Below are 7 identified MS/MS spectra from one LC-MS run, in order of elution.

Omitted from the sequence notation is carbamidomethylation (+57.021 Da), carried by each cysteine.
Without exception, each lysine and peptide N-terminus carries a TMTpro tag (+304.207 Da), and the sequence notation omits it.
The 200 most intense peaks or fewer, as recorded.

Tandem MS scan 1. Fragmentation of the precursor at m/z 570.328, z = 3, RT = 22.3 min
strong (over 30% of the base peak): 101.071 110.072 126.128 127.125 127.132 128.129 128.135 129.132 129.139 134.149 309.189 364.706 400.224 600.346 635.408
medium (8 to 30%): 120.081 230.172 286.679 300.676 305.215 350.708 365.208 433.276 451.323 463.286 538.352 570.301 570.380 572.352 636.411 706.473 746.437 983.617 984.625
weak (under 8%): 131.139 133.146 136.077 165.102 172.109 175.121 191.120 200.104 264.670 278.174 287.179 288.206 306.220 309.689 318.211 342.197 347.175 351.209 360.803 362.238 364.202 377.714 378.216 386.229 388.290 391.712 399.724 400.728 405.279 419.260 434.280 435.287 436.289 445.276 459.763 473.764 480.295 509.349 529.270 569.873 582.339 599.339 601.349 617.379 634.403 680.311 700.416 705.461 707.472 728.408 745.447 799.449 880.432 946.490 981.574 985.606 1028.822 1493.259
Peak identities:
126.128  reporter
127.132  reporter
128.129  reporter
128.135  reporter
127.125  reporter
129.139  reporter
134.149  reporter
364.706  b4 2+
129.132  reporter
635.408  y3
600.346  b3
400.224  b5 2+
110.072  imm(H)
101.071  imm(Q)
463.286  b2
300.676  b3 2+
451.323  y1
538.352  y2
572.352  a3
120.081  imm(F)
365.208  b4 2+ isotope
305.215  whole tag
746.437  y4-NH3
636.411  y3 isotope
435.287  a2
400.728  b5 2+ isotope
133.146  reporter
601.349  b3 isotope
362.238  b1
728.408  b4
200.104  internal QA
473.764  b6 2+
799.449  b5
391.712  b5-NH3 2+
306.220  whole tag isotope
172.109  internal QA-CO
582.339  b3-H2O
318.211  y3 2+
981.574  y6
347.175  internal QAF
445.276  b2-H2O
529.270  b7-NH3 2+
436.289  a2 isotope
131.139  reporter
Candidate peptides:
#1 GTHQAFQPSK (99%)
Taxon: Mus musculus
Precursor neutral mass: 1707.962 Da

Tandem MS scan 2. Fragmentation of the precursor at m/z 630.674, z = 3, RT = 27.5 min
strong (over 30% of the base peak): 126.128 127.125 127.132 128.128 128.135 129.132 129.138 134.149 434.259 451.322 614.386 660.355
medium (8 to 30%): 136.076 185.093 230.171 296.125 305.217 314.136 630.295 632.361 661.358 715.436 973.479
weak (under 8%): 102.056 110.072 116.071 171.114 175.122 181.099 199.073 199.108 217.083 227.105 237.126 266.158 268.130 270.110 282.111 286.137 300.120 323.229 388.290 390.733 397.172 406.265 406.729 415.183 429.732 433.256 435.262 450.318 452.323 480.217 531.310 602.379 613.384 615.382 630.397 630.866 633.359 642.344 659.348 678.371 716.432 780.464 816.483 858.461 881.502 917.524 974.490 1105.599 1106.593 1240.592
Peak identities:
660.355  b3
434.259  b1
126.128  reporter
129.138  reporter
128.135  reporter
127.125  reporter
451.322  y1
127.132  reporter
129.132  reporter
128.128  reporter
614.386  y2
134.149  reporter
715.436  y3
314.136  internal PTD
632.361  a3
661.358  b3 isotope
296.125  internal PTD-H2O
136.076  imm(Y)
973.479  b6
305.217  whole tag
531.310  b2
199.108  internal PT
816.483  y4
171.114  internal PT-CO
181.099  internal PT-H2O
227.105  internal PE
858.461  b5
435.262  b1 isotope
406.265  a1
452.323  y1 isotope
217.083  internal TD
633.359  a3 isotope
102.056  imm(E)
974.490  b6 isotope
415.183  internal PTDT
917.524  y5
199.073  internal TD-H2O
642.344  b3-H2O
Candidate peptides:
#1 EPEPTDTTTYK (99%)
Taxon: Mus musculus
Precursor neutral mass: 1889.000 Da

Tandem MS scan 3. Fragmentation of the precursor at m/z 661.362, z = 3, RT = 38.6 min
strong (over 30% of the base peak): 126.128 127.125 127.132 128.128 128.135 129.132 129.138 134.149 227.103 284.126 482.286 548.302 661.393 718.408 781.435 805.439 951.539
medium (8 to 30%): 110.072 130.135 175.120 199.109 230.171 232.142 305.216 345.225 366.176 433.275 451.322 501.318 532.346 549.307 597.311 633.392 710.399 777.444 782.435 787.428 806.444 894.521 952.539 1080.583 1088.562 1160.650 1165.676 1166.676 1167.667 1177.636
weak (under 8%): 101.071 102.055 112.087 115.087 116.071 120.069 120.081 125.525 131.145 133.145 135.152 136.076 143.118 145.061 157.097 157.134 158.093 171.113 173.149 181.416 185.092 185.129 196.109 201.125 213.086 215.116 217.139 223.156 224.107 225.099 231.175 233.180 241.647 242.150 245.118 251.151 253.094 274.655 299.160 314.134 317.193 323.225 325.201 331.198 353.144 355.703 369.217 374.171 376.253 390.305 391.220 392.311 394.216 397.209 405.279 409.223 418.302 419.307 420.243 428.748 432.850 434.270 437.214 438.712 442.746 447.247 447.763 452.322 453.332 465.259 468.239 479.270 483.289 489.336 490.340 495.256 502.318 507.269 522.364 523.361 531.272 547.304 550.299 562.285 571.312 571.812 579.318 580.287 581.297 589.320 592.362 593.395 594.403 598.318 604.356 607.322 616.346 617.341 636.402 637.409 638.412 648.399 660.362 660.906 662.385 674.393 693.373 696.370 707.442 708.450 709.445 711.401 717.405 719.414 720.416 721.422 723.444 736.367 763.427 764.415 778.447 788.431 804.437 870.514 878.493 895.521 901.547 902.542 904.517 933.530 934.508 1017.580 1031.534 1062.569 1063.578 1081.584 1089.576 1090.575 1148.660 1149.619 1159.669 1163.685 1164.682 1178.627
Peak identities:
548.302  b2
128.128  reporter
134.149  reporter
129.132  reporter
129.138  reporter
482.286  y4
127.125  reporter
128.135  reporter
127.132  reporter
126.128  reporter
781.435  y7
805.439  b5
718.408  b4
951.539  y9
284.126  internal PEG
227.103  internal PE
787.428  b5-H2O
710.399  y6
777.444  a5
199.109  internal PE-CO
597.311  y5
1177.636  y11
1080.583  y10
433.275  b1
633.392  a3
110.072  imm(H)
175.120  y1
1088.562  b8
305.216  whole tag
894.521  y8
806.444  b5 isotope
782.435  y7 isotope
952.539  y9 isotope
345.225  y3
549.307  b2 isotope
130.135  reporter
232.142  y2
366.176  internal LDH
719.414  b4 isotope
483.289  y4 isotope
241.647  y4 2+
251.151  internal HL
143.118  internal LG-CO
1062.569  y10-H2O
391.220  y7 2+
465.259  y4-NH3
1081.584  y10 isotope
253.094  internal DH
158.093  y1-NH3
437.214  internal ALDH
157.134  internal IA-CO
764.415  y7-NH3
580.287  y5-NH3
778.447  a5 isotope
1031.534  b7
589.320  y11 2+
788.431  b5-H2O isotope
763.427  y7-H2O
133.145  reporter
171.113  internal LG
711.401  y6 isotope
933.530  y9-H2O
355.703  y6 2+
895.521  y8 isotope
405.279  a1
447.763  y8 2+
242.150  internal GIA
720.416  b4 2nd isotope
185.092  internal SP
157.097  internal SP-CO
101.071  imm(Q)
397.209  internal PEGI
299.160  y5 2+
102.055  imm(E)
225.099  internal DH-CO
223.156  internal HL-CO
934.508  y9-NH3
1063.578  y10-H2O isotope
693.373  y6-NH3
598.318  y5 isotope
112.087  imm(R-NH3)
215.116  y2-NH3
314.134  internal SPE
531.272  b2-NH3
135.152  reporter
145.061  internal GS
131.145  reporter
185.129  internal IA
Candidate peptides:
#1 QDLGSPEGIALDHLGR (99%)
Taxon: Mus musculus
Precursor neutral mass: 1981.064 Da

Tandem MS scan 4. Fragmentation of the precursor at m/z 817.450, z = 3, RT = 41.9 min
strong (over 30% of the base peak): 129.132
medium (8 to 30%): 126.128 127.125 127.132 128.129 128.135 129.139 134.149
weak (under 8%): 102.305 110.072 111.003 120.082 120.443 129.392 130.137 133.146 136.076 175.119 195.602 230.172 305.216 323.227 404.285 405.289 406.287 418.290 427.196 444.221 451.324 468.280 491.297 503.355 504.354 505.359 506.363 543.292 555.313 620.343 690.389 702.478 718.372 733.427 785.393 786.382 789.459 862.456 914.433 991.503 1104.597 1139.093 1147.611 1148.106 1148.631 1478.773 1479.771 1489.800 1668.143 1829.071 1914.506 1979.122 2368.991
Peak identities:
129.132  reporter
134.149  reporter
128.135  reporter
128.129  reporter
127.132  reporter
127.125  reporter
129.139  reporter
126.128  reporter
175.119  y1
444.221  y4
305.216  whole tag
620.343  b2
991.503  b5
785.393  y7
130.137  reporter
427.196  y4-NH3
862.456  b4
914.433  y8
491.297  b1
733.427  b3
1104.597  b6
133.146  reporter
543.292  y5
Candidate peptides:
#1 WEIEELKENQVPGDR (99%)
Taxon: Mus musculus
Precursor neutral mass: 2449.328 Da

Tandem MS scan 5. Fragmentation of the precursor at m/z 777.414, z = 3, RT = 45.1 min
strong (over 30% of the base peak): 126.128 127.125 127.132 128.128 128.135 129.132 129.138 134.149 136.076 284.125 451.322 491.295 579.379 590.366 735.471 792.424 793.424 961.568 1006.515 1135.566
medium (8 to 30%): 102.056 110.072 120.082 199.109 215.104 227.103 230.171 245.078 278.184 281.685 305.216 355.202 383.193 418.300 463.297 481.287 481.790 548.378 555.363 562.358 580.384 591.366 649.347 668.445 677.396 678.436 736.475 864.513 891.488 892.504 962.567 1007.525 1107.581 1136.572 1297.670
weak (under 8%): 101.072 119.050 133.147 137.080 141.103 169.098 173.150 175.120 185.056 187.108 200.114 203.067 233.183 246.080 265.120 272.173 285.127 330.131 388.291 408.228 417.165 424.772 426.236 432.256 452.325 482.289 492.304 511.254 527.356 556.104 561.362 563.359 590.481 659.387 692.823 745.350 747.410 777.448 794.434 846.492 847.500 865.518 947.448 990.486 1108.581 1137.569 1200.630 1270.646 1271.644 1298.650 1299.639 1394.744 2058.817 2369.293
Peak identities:
136.076  imm(Y)
792.424  b4
134.149  reporter
127.125  reporter
128.128  reporter
129.138  reporter
126.128  reporter
127.132  reporter
129.132  reporter
128.135  reporter
451.322  y1
579.379  y2
1006.515  b6
1135.566  b7
590.366  b2
735.471  y4
284.125  internal PEG
793.424  b4 isotope
491.295  b1
961.568  y6
1136.572  b7 isotope
227.103  internal PE
199.109  internal PE-CO
1007.525  b6 isotope
962.567  y6 isotope
891.488  b5
245.078  internal DE
305.216  whole tag
736.475  y4 isotope
677.396  b3
580.384  y2 isotope
591.366  b2 isotope
102.056  imm(E)
481.287  y6 2+
481.790  y6 2+ isotope
864.513  y5
463.297  a1
215.104  internal DV
383.193  internal PEGV
1137.569  b7 2nd isotope
452.325  y1 isotope
137.080  imm(Y) isotope
330.131  internal DVD
865.518  y5 isotope
417.165  internal SDVD
482.289  y6 2+ 2nd isotope
285.127  internal PEG isotope
141.103  internal AP-CO
203.067  internal SD
511.254  internal PEGVQ
659.387  b3-H2O
246.080  internal DE isotope
187.108  internal VS
794.434  b4 2nd isotope
185.056  internal SD-H2O
101.072  imm(Q)
200.114  internal PE-CO isotope
169.098  internal AP
133.147  reporter
Candidate peptides:
#1 WVSDVDEYAPEGVQK (99%)
Taxon: Mus musculus
Precursor neutral mass: 2329.220 Da
Likely also present: LHLPTAPPPLNEGESLVSR [z=3] - y1 175.120, b2 555.363, b3 668.445, y9 990.486, y11 1200.630, y12 1297.670

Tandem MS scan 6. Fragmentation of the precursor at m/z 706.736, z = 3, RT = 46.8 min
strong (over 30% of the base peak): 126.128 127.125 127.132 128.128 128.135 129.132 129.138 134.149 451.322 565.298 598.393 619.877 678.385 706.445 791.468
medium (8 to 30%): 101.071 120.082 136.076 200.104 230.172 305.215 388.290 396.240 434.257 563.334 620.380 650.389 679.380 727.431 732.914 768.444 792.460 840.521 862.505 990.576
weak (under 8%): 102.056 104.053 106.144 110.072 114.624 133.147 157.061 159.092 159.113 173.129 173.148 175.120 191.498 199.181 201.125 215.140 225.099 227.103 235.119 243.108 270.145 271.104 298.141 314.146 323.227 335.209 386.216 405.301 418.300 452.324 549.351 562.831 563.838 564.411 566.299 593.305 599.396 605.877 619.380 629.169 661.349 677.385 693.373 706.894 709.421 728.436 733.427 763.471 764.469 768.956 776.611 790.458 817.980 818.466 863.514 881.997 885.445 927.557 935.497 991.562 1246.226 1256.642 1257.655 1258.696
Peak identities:
678.385  b3
126.128  reporter
127.125  reporter
128.128  reporter
127.132  reporter
134.149  reporter
128.135  reporter
129.138  reporter
791.468  b4
129.132  reporter
451.322  y1
598.393  y2
565.298  b2
862.505  b5
727.431  y3
101.071  imm(Q)
434.257  b1
768.444  y11-H2O 2+
120.082  imm(F)
840.521  y4
650.389  a3
305.215  whole tag
200.104  internal AQ
990.576  b6
102.056  imm(E)
173.129  internal SL-CO
863.514  b5 isotope
709.421  y3-H2O
763.471  a4
764.469  a4 isotope
599.396  y2 isotope
104.053  imm(M)
243.108  internal QN
566.299  b2 isotope
201.125  internal SL
133.147  reporter
927.557  y5
314.146  internal AQN
728.436  y3 isotope
452.324  y1 isotope
Candidate peptides:
#1 EMLIAQNSSLEFK (99%)
Taxon: Mus musculus
Precursor neutral mass: 2117.186 Da

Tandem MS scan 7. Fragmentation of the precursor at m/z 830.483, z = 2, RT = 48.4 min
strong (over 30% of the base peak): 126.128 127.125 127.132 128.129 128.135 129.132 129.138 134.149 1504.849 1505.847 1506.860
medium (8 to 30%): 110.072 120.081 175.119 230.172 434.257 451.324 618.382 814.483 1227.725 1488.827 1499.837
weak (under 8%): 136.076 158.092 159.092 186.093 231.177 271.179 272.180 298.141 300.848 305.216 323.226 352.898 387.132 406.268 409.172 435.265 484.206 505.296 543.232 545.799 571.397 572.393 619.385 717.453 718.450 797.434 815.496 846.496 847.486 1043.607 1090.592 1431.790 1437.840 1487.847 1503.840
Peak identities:
129.138  reporter
128.135  reporter
127.125  reporter
126.128  reporter
128.129  reporter
134.149  reporter
127.132  reporter
129.132  reporter
175.119  y1
618.382  b3
814.483  y7
434.257  b1
717.453  b4
571.397  y5
305.216  whole tag
406.268  a1
718.450  b4 isotope
505.296  b2
846.496  b5
619.385  b3 isotope
271.179  y2-NH3
158.092  y1-NH3
Candidate peptides:
#1 EALVENEIAVLR (99%)
Taxon: Mus musculus
Precursor neutral mass: 1658.951 Da

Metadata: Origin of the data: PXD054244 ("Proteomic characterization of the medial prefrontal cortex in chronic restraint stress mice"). Sampled organism(s): Mus musculus. Experimental condition: material: medial prefrontal cortex. Proteins were cut into peptides with trypsin. The mass spectrometer was Orbitrap Fusion Lumos.